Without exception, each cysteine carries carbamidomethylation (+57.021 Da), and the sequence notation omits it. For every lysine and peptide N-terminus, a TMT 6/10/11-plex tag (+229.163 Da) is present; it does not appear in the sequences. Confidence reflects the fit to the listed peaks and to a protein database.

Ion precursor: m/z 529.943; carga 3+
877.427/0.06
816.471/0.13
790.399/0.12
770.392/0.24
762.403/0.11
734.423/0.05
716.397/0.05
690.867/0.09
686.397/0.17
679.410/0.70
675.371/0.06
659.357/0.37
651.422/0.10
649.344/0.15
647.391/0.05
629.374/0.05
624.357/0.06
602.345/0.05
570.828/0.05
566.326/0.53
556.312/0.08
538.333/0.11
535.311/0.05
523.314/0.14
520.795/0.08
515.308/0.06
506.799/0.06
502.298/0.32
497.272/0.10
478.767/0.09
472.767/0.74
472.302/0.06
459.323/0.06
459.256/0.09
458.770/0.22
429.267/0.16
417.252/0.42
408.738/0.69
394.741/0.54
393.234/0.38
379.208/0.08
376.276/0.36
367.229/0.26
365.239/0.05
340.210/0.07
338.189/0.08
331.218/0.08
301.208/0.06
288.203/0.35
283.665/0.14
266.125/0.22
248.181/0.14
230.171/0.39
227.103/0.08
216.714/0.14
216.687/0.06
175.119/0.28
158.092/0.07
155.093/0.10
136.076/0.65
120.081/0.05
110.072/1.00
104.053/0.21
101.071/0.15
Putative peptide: TPSSGMSSTM[Oxidation]K
Posterior probability: 90%
PTMs: oxidation on M10 | Share of listed intensity explained: 17% | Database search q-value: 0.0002 | Observed mass: 1586.807 Da
Ion assignments:
| m/z | ion |
|---|---|
| 104.053 | immonium M |
| 230.171 | intact tag |
| 331.218 | b1 |
| 376.276 | y1 |
| 515.308 | b3 |
| 523.314 | y2 |
| 602.345 | b4 |
| 624.357 | y3 |
| 647.391 | y4-CH4SO |
| 659.357 | b5 |
| 734.423 | y5-CH4SO |
| 762.403 | a6 |
| 790.399 | b6 |
| 877.427 | b7 |

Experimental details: Taxon: Rattus norvegicus. Sample conditions: material: adenohypophysis; multiplexed conditions: negative control and GnRH (gonadorelin) treated. Protein cleavage by trypsin. Instrument = Q Exactive HF; fragmentation = HCD.